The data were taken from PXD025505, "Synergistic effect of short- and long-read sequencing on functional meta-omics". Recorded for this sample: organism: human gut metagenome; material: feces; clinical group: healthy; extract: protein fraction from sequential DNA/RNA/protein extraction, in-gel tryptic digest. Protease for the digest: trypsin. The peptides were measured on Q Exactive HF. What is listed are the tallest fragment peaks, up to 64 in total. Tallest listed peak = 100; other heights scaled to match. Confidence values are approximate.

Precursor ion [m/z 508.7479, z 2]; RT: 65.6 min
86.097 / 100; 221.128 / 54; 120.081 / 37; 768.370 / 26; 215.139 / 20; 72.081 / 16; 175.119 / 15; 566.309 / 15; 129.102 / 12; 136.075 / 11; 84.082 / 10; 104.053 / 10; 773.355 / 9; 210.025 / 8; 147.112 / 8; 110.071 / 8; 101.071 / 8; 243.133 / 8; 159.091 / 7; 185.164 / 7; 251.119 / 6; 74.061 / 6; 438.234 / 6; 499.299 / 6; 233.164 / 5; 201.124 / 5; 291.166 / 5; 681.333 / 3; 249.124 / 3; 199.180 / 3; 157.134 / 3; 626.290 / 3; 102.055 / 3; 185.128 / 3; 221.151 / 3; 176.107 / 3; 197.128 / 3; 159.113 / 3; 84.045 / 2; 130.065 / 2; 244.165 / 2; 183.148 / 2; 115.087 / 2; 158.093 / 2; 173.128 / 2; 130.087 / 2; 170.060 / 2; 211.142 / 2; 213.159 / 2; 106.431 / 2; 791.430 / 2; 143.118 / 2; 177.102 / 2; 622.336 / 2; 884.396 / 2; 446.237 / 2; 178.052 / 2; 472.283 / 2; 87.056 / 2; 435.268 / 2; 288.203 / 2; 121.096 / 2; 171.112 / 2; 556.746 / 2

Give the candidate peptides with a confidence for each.
TFSDMFIR
Reliability: 99%

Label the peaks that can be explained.
74.061,a1
86.097,imm L/I
104.053,imm M
120.081,imm F
158.093,y1-NH3
175.119,y1
221.128,a2
249.124,b2
288.203,y2
435.268,y3
566.309,y4
681.333,y5
768.370,y6